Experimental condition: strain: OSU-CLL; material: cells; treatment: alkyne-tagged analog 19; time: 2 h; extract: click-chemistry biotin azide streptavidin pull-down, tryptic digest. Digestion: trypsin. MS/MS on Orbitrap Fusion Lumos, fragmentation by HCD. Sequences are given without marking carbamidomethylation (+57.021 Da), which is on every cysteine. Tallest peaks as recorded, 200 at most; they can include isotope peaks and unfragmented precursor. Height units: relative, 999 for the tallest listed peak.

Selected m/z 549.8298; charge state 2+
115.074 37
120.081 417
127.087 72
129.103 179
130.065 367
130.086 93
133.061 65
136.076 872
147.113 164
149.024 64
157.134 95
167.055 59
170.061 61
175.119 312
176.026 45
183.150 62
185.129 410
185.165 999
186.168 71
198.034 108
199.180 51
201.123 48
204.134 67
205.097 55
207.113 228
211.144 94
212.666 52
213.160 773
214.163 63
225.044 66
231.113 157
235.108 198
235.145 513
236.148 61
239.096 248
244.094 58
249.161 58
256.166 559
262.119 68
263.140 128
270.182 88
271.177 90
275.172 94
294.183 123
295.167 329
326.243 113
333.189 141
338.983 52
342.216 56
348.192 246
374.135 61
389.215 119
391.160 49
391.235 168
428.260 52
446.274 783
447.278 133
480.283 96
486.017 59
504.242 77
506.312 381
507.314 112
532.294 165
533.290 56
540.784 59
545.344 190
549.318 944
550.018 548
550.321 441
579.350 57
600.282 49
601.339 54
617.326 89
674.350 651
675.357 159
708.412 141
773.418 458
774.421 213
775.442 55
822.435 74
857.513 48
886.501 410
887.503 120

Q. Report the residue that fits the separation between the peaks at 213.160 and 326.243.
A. The interval measures 113.083 and matches leucine or isoleucine (L/I), residue mass 113.084.

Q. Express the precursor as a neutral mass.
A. 1097.645 Da [(m/z − 1.00728) × 2].

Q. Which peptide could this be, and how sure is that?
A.
1. VIIVGLDNAGK (prob. 99%)

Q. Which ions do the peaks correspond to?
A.
129.10 → y1-H2O
130.09 → y1-NH3
147.11 → y1
185.17 → a2
186.17 → a2 M+1
204.13 → y2
213.16 → b2
214.16 → b2 M+1
270.18 → internal IVG
275.17 → y3
326.24 → b3
389.22 → y4
504.24 → y5
617.33 → y6
674.35 → y7
675.36 → y7 M+1
773.42 → y8
774.42 → y8 M+1
886.50 → y9
887.50 → y9 M+1

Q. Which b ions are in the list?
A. b2 and b3.